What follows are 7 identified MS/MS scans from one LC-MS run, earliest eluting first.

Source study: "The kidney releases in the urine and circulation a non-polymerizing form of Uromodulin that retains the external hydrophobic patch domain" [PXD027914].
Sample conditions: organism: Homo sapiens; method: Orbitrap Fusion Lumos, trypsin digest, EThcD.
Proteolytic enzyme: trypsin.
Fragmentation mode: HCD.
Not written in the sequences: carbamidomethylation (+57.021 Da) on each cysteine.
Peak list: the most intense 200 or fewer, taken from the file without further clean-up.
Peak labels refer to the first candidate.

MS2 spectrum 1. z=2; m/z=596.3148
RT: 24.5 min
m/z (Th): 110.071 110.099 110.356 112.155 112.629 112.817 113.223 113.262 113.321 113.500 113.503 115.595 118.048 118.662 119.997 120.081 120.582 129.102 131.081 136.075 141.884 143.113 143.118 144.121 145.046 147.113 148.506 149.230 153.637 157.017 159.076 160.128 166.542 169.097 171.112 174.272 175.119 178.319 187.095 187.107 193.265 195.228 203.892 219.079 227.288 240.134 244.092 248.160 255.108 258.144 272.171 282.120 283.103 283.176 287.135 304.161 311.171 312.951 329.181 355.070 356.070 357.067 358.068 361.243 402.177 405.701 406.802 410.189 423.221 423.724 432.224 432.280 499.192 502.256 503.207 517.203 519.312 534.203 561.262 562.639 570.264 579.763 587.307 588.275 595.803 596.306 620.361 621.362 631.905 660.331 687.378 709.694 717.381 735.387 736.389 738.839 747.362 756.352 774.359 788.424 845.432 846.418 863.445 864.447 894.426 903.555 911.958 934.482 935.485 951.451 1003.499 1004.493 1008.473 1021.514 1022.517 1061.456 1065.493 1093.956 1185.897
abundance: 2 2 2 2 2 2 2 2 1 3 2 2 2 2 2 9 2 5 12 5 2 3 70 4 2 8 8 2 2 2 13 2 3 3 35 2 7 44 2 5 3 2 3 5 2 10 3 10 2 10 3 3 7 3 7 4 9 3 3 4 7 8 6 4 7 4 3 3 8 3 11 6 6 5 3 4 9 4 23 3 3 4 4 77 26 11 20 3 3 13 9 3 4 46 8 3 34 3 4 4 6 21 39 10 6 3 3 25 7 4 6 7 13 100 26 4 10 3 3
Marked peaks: 147.113 y1 +K, 248.160 y2 +T, 361.243 y3 +L, 432.280 y4 +A, 519.312 y5 +S, 620.361 y6 +T, 735.387 y7 +D, 863.445 y8 +Q, 432.224 y8^2, 934.482 y9 +A, 1021.514 y10 +S, 171.112 b2 +AV, 258.144 b3 +S, 329.181 b4 +A, 129.102 y1-18, 717.381 y7-18, 845.432 y8-18, 846.418 y8-17, 423.221 y8-18^2, 1003.499 y10-18, 1004.493 y10-17, 502.256 y10-18^2, 240.134 b3-18, 311.171 b4-18, 143.118 a2, 587.307 prec-18^2, 131.081 internal-SA-28, 159.076 internal-SA, 169.097 internal-VS-18, 187.107 internal-VS, 244.092 internal-QD, 287.135 internal-SAQ, 144.121 a2 isotope, 423.724 y8-18^2 isotope, 621.362 y6 isotope, 736.389 y7 isotope, 864.447 y8 isotope, 935.485 y9 isotope, 1022.517 y10 isotope
Putative peptide: AVSAQDTSALTK (prob. 99%)
Looks chimeric with: QGGGFSVEQER, 2+, precursor 597.28. Ions: 175.119 y1, 304.161 y2, 561.262 y4, 660.331 y5, 747.362 y6, 894.426 y7, 951.451 y8, 1008.473 y9, 1065.493 y10

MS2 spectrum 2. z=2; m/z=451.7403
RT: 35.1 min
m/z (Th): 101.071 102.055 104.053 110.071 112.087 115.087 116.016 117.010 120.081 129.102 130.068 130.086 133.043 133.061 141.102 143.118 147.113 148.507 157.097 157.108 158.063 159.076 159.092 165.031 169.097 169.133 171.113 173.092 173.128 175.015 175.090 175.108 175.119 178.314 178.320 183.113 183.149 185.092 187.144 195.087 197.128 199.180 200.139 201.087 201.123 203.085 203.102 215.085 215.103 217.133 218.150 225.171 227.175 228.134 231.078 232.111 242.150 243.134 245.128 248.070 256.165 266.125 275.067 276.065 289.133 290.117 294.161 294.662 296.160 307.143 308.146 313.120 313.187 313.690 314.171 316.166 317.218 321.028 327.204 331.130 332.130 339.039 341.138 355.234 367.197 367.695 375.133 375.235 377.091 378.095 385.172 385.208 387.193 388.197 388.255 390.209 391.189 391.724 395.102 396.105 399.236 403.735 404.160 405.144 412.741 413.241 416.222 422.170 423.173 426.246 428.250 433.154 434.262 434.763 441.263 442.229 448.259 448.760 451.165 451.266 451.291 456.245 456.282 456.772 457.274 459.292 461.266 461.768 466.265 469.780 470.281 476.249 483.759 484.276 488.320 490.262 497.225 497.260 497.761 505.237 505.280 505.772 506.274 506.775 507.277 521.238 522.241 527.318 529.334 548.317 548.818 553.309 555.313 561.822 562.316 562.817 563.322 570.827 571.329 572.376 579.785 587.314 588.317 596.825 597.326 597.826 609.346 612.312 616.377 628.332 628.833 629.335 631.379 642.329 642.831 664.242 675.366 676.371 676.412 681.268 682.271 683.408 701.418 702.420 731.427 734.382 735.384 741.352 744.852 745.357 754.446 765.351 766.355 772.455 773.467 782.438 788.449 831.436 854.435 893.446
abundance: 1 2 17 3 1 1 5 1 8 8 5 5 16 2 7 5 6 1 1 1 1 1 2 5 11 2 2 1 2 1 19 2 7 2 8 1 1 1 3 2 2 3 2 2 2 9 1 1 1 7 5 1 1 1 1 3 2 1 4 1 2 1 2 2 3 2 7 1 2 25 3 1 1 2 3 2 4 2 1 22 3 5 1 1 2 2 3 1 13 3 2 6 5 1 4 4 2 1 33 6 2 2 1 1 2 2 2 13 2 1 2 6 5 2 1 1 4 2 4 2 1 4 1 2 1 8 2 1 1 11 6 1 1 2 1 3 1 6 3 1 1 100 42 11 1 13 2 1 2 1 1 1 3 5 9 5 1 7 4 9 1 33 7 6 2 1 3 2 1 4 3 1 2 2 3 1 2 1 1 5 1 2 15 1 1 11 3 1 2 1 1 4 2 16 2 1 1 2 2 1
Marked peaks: 175.119 y1 +R, 391.189 y3 +TD, 490.262 y4 +V, 587.314 y5 +P, 294.161 y5^2, 734.382 y6 +F, 831.436 y7 +P, 416.222 y7^2, 169.097 b2 +AP, 316.166 b3 +F, 157.108 y1-18, 141.102 a2, 112.087 immonium R-17, 120.081 immonium F, 294.662 y5^2 isotope, 588.317 y5 isotope, 735.384 y6 isotope
Putative peptide: APFPVTDR (prob. 90%)

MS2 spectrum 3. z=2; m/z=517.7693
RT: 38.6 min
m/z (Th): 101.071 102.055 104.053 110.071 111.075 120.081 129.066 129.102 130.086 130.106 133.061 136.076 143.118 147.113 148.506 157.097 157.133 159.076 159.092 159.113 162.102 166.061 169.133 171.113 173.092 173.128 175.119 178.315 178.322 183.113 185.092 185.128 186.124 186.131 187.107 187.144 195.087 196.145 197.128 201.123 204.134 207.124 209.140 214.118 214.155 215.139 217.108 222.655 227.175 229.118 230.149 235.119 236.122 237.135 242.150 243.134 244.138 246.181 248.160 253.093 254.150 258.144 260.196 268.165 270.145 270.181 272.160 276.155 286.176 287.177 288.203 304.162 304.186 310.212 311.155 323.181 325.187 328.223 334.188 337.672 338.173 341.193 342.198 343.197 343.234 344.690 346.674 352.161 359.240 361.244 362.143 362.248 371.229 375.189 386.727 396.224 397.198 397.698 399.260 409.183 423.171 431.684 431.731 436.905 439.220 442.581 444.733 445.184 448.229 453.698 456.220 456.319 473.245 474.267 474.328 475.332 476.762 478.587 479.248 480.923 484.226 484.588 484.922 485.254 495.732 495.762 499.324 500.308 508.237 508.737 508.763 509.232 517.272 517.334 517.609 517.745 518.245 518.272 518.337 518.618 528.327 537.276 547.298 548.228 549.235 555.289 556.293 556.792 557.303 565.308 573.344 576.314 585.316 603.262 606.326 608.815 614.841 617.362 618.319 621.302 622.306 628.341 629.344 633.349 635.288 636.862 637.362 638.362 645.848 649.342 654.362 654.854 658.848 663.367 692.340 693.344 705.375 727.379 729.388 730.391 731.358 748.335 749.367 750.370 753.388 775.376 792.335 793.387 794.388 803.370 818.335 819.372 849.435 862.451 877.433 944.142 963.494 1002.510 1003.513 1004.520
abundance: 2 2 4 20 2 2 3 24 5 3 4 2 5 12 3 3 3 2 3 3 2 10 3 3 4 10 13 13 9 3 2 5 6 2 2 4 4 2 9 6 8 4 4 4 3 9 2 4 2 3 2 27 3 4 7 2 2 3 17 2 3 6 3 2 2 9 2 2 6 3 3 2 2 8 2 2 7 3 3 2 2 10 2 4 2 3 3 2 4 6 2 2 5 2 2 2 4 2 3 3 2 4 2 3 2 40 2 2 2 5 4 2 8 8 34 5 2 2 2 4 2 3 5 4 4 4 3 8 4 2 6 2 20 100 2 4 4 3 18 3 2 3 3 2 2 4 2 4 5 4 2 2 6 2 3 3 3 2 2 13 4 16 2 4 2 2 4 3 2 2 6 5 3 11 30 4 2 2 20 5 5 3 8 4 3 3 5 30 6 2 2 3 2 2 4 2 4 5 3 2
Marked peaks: 175.119 y1 +R, 288.203 y2 +L, 359.240 y3 +A, 474.267 y4 +D, 621.302 y5 +M(+15.99), 311.155 y5^2, 692.340 y6 +A, 346.674 y6^2, 793.387 y7 +T, 397.198 y7^2, 963.494 y9 +GL, 129.066 b2 +AG, 242.150 b3 +L, 343.197 b4 +T, 557.303 y5-64, 628.341 y6-64, 337.672 y6-18^2, 729.388 y7-64, 775.376 y7-18, 444.733 y8-18^2, 473.245 y9-18^2, 325.187 b4-18, 396.224 b5-18, 101.071 a2, 214.155 a3, 508.763 prec-18^2, 254.150 internal-GLT-18, 268.165 internal-LTA-18, 272.160 internal-GLT, 286.176 internal-LTA, 104.053 immonium M, 338.173 y6-18^2 isotope, 397.698 y7^2 isotope, 622.306 y5 isotope, 629.344 y6-64 isotope, 693.344 y6 isotope, 730.391 y7-64 isotope, 794.388 y7 isotope
Putative peptide: AGLTAM(+15.99)DALR (prob. 99%)

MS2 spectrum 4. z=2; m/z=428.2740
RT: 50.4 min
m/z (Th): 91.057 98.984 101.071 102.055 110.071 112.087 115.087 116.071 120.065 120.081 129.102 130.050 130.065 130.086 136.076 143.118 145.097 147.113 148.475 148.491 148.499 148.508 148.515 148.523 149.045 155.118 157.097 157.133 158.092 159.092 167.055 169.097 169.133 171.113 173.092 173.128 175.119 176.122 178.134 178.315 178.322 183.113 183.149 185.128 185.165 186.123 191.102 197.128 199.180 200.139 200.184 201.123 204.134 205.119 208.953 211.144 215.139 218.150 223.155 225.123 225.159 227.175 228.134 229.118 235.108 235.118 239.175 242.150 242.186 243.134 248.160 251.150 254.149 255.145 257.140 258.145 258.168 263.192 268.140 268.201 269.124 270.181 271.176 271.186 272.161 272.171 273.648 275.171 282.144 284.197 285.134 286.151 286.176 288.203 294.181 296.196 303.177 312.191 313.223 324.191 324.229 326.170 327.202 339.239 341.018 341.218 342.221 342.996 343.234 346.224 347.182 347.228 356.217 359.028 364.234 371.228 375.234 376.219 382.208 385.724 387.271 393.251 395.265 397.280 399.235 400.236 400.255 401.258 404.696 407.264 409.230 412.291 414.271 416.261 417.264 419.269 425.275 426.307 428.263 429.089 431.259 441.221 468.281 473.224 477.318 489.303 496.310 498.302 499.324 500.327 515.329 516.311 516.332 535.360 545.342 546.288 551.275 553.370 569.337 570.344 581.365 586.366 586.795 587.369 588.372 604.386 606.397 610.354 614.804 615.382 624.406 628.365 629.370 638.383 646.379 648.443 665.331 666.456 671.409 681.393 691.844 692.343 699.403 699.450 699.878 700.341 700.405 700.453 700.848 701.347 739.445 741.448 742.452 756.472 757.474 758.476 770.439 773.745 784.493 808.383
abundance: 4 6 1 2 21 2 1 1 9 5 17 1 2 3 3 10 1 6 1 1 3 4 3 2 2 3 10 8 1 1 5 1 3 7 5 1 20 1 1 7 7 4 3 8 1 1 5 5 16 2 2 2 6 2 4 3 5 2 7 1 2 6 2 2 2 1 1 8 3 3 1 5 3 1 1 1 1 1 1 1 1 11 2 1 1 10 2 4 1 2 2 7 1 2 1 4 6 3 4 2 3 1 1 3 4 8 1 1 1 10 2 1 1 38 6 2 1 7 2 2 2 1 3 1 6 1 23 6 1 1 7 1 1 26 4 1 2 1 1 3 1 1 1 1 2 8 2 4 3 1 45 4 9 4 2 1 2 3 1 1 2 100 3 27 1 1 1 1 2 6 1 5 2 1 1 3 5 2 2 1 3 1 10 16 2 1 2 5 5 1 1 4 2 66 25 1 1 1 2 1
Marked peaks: 175.119 y1 +R, 303.177 y2 +Q, 416.261 y3 +L, 515.329 y4 +V, 258.168 y4^2, 586.366 y5 +A, 699.450 y6 +I, 756.472 y7 +G, 157.097 b2 +VG, 270.181 b3 +I, 341.218 b4 +A, 553.370 b6 +VL, 158.092 y1-17, 286.151 y2-17, 399.235 y3-17, 498.302 y4-17, 569.337 y5-17, 739.445 y7-17, 535.360 b6-18, 129.102 a2, 242.186 a3, 313.223 a4, 419.269 prec-18^2, 143.118 internal-GI-28, 157.133 internal-IA-28, 171.113 internal-GI, 185.128 internal-IA, 242.150 internal-LQ, 284.197 internal-IAV, 397.280 internal-IAVL, 101.071 immonium Q, 112.087 immonium R-17, 176.122 y1 isotope, 271.186 b3 isotope, 342.221 b4 isotope, 400.236 y3-17 isotope, 417.264 y3 isotope, 516.332 y4 isotope, 570.344 y5-17 isotope, 587.369 y5 isotope, 588.372 y5 2nd isotope, 757.474 y7 isotope, 758.476 y7 2nd isotope
Putative peptide: VGIAVLQR (prob. 99%)

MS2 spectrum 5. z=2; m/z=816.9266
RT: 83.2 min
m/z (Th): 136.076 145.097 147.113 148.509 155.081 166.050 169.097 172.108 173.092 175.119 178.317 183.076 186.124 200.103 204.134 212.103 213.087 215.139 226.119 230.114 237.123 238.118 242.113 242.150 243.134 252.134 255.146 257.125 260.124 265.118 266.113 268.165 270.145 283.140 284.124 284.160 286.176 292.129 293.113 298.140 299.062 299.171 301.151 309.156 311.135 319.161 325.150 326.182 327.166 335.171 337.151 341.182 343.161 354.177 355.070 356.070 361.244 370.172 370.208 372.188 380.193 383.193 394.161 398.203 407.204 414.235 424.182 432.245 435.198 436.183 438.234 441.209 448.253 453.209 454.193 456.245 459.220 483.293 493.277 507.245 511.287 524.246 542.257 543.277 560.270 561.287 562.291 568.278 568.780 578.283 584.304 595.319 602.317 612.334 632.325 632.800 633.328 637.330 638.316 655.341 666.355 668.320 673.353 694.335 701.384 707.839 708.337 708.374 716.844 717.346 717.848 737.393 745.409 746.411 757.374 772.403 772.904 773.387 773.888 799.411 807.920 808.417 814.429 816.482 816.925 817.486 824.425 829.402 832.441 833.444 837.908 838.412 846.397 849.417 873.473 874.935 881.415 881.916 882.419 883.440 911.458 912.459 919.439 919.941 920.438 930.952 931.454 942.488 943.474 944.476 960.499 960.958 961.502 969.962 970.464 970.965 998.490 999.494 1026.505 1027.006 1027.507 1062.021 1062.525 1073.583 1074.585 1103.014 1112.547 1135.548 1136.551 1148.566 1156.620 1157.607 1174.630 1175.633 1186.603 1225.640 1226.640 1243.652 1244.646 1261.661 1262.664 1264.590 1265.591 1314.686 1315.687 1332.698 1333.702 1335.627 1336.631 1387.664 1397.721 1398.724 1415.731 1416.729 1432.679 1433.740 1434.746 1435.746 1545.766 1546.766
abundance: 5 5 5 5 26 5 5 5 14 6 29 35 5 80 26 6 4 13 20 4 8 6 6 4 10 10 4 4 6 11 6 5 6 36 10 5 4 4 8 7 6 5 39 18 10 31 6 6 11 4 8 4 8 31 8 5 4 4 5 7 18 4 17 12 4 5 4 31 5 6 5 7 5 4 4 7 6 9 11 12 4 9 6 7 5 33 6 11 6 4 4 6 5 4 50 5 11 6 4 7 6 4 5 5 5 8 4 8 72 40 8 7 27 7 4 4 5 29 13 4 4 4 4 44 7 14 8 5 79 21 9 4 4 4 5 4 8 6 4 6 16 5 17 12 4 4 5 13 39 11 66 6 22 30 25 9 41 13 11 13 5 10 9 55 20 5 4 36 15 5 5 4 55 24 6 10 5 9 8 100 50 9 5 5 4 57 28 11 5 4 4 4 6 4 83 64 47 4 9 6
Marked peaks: 147.113 y1 +K, 204.134 y2 +G, 319.161 y3 +D, 432.245 y4 +L, 561.287 y5 +E, 632.325 y6 +A, 745.409 y7 +L, 832.441 y8 +S, 960.499 y9 +Q, 1073.583 y10 +L, 1174.630 y11 +T, 1261.661 y12 +S, 1332.698 y13 +A, 1433.740 y14 +T, 200.103 b2 +AQ, 301.151 b3 +T, 372.188 b4 +A, 459.220 b5 +S, 560.270 b6 +T, 673.353 b7 +L, 1314.686 b13, 186.124 y2-18, 414.235 y4-18, 543.277 y5-18, 814.429 y8-18, 942.488 y9-18, 943.474 y9-17, 1156.620 y11-18, 1157.607 y11-17, 1243.652 y12-18, 1415.731 y14-18, 708.374 y14-18^2, 772.403 y15-18^2, 183.076 b2-17, 283.140 b3-18, 284.124 b3-17, 354.177 b4-18, 441.209 b5-18, 542.257 b6-18, 655.341 b7-18, 172.108 a2, 807.920 prec-18^2, 816.925 prec^2, 145.097 internal-TA-28, 173.092 internal-TA, 212.103 internal-QT-18, 215.139 internal-TL, 230.114 internal-QT, 242.113 internal-TAS-18, 242.150 internal-LQ, 243.134 internal-EL, 260.124 internal-TAS, 562.291 y5 isotope, 633.328 y6 isotope, 746.411 y7 isotope, 772.904 y15-18^2 isotope, 808.417 prec-18^2 isotope, 833.444 y8 isotope, 944.476 y9-17 isotope, 961.502 y9 isotope, 1074.585 y10 isotope, 1175.633 y11 isotope, 1244.646 y12-18 isotope, 1262.664 y12 isotope, 1315.687 b13 isotope, 1333.702 y13 isotope, 1416.729 y14-18 isotope, 1434.746 y14 isotope, 1435.746 y14 2nd isotope
Putative peptide: AQTASTLQSLAELDGK (prob. 99%)
Looks chimeric with: GPATAITYELPAEHSSSAAFTATR, 3+, precursor 817.07. Ions: 155.081 b2, 175.119 y1, 226.119 b3, 327.166 b4, 398.203 b5, 448.253 y4, 511.287 b6, 595.319 y5, 612.334 b7, 666.355 y6, 737.393 y7, 824.425 y8, 911.458 y9, 998.490 y10, 1135.548 y11, 1264.590 y12, 1335.627 y13, 1432.679 y14, 1545.766 y15

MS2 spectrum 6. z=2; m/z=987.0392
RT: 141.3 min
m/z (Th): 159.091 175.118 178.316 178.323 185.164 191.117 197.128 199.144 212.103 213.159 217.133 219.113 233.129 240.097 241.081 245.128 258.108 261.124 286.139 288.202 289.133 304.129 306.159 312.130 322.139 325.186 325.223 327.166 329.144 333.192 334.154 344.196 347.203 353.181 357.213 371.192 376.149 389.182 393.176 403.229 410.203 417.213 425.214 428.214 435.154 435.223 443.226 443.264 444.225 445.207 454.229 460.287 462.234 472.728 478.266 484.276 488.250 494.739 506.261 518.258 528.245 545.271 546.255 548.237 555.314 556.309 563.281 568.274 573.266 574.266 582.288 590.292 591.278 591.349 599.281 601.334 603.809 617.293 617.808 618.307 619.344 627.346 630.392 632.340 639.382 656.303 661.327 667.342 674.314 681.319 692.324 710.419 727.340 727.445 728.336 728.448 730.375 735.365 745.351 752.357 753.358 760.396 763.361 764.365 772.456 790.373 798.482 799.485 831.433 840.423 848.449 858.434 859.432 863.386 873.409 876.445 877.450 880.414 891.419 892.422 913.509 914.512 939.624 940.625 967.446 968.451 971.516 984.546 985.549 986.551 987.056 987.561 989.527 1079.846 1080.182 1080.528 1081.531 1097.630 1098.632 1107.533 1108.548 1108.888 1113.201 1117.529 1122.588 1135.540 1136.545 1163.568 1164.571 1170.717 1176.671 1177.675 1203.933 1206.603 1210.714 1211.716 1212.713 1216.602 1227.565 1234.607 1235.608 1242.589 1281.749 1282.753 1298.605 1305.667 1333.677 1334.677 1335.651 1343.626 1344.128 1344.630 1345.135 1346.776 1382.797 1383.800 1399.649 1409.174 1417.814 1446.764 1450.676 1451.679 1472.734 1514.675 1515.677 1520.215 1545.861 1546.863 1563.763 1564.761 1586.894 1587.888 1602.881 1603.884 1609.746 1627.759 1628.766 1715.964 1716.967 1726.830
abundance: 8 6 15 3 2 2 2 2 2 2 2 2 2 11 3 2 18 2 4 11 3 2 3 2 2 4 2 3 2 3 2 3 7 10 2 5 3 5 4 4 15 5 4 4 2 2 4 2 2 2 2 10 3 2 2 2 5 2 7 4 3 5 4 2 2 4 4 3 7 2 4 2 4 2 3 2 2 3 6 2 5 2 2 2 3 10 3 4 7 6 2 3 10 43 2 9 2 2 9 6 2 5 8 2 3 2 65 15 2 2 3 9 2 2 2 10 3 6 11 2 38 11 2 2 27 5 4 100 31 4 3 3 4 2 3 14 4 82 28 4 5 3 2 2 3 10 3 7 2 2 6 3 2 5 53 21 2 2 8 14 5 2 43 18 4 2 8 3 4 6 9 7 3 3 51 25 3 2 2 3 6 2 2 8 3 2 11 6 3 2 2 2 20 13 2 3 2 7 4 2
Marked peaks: 175.118 y1 +R, 347.203 y3 +TA, 460.287 y4 +I, 630.392 y6 +GI, 727.445 y7 +P, 798.482 y8 +A, 913.509 y9 +D, 984.546 y10 +A, 1097.630 y11 +I, 1210.714 y12 +L, 1281.749 y13 +A, 1382.797 y14 +T, 1545.861 y15 +Y, 1602.881 y16 +G, 1715.964 y17 +L, 258.108 b2 +EQ, 371.192 b3 +L, 428.214 b4 +G, 591.278 b5 +Y, 692.324 b6 +T, 763.361 b7 +A, 876.445 b8 +L, 989.527 b9 +I, 443.264 y4-17, 710.419 y7-17, 240.097 b2-18, 241.081 b2-17, 353.181 b3-18, 410.203 b4-18, 573.266 b5-18, 674.314 b6-18, 745.351 b7-18, 858.434 b8-18, 971.516 b9-18, 563.281 a5, 735.365 a7, 848.449 a8, 304.129 internal-GYT-18, 322.139 internal-GYT, 393.176 internal-GYTA, 435.223 internal-LGYT, 462.234 internal-QLGY, 574.266 b5-18 isotope, 728.448 y7 isotope, 764.365 b7 isotope, 799.485 y8 isotope, 859.432 b8-18 isotope, 877.450 b8 isotope, 914.512 y9 isotope, 985.549 y10 isotope, 986.551 y10 2nd isotope, 987.561 y10 3rd isotope, 1098.632 y11 isotope, 1211.716 y12 isotope, 1212.713 y12 2nd isotope, 1282.753 y13 isotope, 1383.800 y14 isotope, 1546.863 y15 isotope, 1603.884 y16 isotope, 1716.967 y17 isotope
Putative peptide: EQLGYTALIADAPGIITAR (prob. 99%)
Looks chimeric with: AFADKQETPFVVIDTAM(+15.99)ISQAYDDLR, 3+, precursor 987.48. Ions: 219.113 b2, 288.202 y2, 403.229 y3, 518.258 y4, 661.327 b6, 681.319 y5, 752.357 y6, 790.373 b7, 880.414 y7, 891.419 b8, 967.446 y8, 1080.528 y9, 1135.540 b10, 1227.565 y10, 1234.607 b11, 1298.605 y11, 1333.677 b12, 1399.649 y12, 1446.764 b13, 1514.675 y13, 1627.759 y14, 1726.830 y15

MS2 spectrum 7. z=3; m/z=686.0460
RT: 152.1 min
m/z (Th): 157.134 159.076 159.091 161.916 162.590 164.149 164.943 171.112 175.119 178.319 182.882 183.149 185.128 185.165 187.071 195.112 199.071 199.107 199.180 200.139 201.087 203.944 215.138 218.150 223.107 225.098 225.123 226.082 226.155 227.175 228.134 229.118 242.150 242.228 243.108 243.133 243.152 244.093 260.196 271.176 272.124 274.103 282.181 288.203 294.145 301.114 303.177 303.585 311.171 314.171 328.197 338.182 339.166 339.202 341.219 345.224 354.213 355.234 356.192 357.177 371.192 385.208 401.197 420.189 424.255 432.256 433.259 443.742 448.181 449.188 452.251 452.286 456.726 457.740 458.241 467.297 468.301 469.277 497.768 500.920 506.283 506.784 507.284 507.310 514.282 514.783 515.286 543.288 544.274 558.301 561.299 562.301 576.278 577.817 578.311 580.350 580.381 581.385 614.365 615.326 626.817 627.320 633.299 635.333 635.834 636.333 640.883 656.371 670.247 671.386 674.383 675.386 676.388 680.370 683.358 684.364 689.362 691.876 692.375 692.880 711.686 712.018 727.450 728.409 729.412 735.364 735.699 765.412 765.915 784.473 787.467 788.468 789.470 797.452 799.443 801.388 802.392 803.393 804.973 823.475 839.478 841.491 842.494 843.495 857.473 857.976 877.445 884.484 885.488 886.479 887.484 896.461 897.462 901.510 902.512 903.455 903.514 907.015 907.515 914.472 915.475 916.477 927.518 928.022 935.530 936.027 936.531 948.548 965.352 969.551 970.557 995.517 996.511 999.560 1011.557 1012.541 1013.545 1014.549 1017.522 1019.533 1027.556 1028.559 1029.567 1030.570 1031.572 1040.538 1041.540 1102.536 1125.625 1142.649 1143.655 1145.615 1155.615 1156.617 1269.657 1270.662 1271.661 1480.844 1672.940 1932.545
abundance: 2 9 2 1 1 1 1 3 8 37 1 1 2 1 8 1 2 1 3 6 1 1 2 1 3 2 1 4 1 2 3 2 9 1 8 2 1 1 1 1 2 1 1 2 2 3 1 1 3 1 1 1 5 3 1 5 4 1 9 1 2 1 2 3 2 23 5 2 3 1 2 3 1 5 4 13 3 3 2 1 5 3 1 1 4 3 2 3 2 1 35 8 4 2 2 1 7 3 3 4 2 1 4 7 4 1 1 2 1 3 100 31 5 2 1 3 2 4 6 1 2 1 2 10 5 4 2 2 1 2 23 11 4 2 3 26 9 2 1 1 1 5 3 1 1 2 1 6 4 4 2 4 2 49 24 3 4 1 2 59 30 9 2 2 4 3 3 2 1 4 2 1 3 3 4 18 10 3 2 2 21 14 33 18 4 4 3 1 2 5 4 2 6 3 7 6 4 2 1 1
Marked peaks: 175.119 y1 +R, 288.203 y2 +L, 345.224 y3 +G, 432.256 y4 +S, 561.299 y5 +E, 674.383 y6 +L, 787.467 y7 +I, 901.510 y8 +N, 1029.567 y9 +Q, 1142.649 y10 +L, 1480.844 y14, 804.973 y15^2 +K, 907.015 y17^2 +GF, 935.530 y18^2 +G, 187.071 b2 +DA, 244.093 b3 +G, 301.114 b4 +G, 448.181 b5 +F, 576.278 b6 +K, 633.299 b7 +G, 801.388 b9 +PA, 401.197 b9^2, 914.472 b10 +L, 457.740 b10^2, 1027.556 b11 +L, 514.282 b11^2, 1155.615 b12 +Q, 578.311 b12^2, 1269.657 b13 +N, 635.333 b13^2, 691.876 b14^2 +I, 271.176 y2-17, 328.197 y3-17, 543.288 y5-18, 544.274 y5-17, 656.371 y6-18, 884.484 y8-17, 1011.557 y9-18, 1012.541 y9-17, 506.283 y9-18^2, 1125.625 y10-17, 226.082 b3-18, 896.461 b10-18, 626.817 b13-17^2, 683.358 b14-17^2, 159.076 a2, 420.189 a5, 886.479 a10, 999.560 a11, 680.370 prec-17^3, 1028.559 prec^2, 157.134 internal-AL-28, 171.112 internal-GL, 185.128 internal-AL, 199.180 internal-LL-28, 200.139 internal-NI-28, 215.138 internal-LE-28, 225.123 internal-LE-18, 227.175 internal-LL, 228.134 internal-NI, 242.150 internal-LQ, 243.108 internal-QN, 243.133 internal-LE, 274.103 internal-ESG, 282.181 internal-PAL, 339.202 internal-GPAL, 341.219 internal-NIL, 354.213 internal-KGPA, 355.234 internal-LLQ, 356.192 internal-LQN, 469.277 internal-LLQN, 433.259 y4 isotope, 449.188 b5 isotope, 458.241 b10^2 isotope, 506.784 y9-18^2 isotope, 507.284 y9-18^2 2nd isotope, 514.783 b11^2 isotope, 515.286 b11^2 2nd isotope, 562.301 y5 isotope, 627.320 b13-17^2 isotope, 635.834 b13^2 isotope, 636.333 b13^2 2nd isotope, 675.386 y6 isotope, 676.388 y6 2nd isotope, 692.375 b14^2 isotope, 692.880 b14^2 2nd isotope, 788.468 y7 isotope, 789.470 y7 2nd isotope, 802.392 b9 isotope, 803.393 b9 2nd isotope, 885.488 y8-17 isotope, 887.484 a10 isotope, 897.462 b10-18 isotope, 902.512 y8 isotope, 903.514 y8 2nd isotope, 907.515 y17^2 isotope, 915.475 b10 isotope, 916.477 b10 2nd isotope, 936.027 y18^2 isotope, 936.531 y18^2 2nd isotope, 1013.545 y9-17 isotope, 1014.549 y9-17 2nd isotope, 1030.570 y9 isotope, 1031.572 y9 2nd isotope, 1143.655 y10 isotope, 1156.617 b12 isotope, 1270.662 b13 isotope, 1271.661 b13 2nd isotope
Putative peptide: DAGGFKGPALLQNILESGLR (prob. 99%)